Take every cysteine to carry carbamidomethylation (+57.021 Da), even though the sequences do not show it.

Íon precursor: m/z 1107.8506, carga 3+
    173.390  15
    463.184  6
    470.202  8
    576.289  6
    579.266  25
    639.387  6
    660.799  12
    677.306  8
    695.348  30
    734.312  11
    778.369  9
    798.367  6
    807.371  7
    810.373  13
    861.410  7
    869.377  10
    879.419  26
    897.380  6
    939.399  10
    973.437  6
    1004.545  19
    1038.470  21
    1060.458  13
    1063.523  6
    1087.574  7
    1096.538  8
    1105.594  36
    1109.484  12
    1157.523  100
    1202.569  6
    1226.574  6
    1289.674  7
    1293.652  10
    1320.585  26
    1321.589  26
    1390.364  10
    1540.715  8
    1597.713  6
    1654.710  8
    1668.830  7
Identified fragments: y(7)+ at 695.348, y(8)+ +D at 810.373, y(9)+ +Y at 973.437, y(11)+ +PS at 1157.523, y(11)++ at 579.266, y(12)+ +Y at 1320.585, y(12)++ at 660.799, y(16)+ at 1654.710, b(6)+ at 639.387, b(9)+ +TTY at 1004.545, b(10)+ +T at 1105.594, b(12)+ +PS at 1289.674, b(10)-H2O+ at 1087.574, internal PSYD at 463.184, internal PNGHAV at 576.289, y(12)+ iso1 at 1321.589
Match: LLPPFATTYTPSYSGAGGGYYPSYDPNGHAVT
P(correct): 0.90
Modifications: none | Chemical formula: C154H213N35O48 | Theoretical neutral mass: 3320.5302 Da | Explained intensity: 59% | Protein match: cytochrome-c oxidase (ctaC2, A0A0D8FR91) | Taxon: Ferrimicrobium acidiphilum | Precursor neutral mass: 3320.530 Da | Peptide ends: one end was not made by the enzyme

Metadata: The sample comes from Ferrimicrobium acidiphilum DSM 19497. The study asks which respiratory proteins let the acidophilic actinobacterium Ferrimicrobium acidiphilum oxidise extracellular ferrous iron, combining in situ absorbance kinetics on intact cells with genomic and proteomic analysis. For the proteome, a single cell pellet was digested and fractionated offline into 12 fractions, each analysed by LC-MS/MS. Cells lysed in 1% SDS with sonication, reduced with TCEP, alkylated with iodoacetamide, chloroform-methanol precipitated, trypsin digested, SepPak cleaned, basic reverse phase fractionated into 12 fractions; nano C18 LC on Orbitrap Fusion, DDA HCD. Sample details: run type: fraction series; strain: DSM 19497; material: cells; fraction: basic reverse phase fraction 03. Digestion protease: trypsin. Instrument: Orbitrap Fusion, HCD.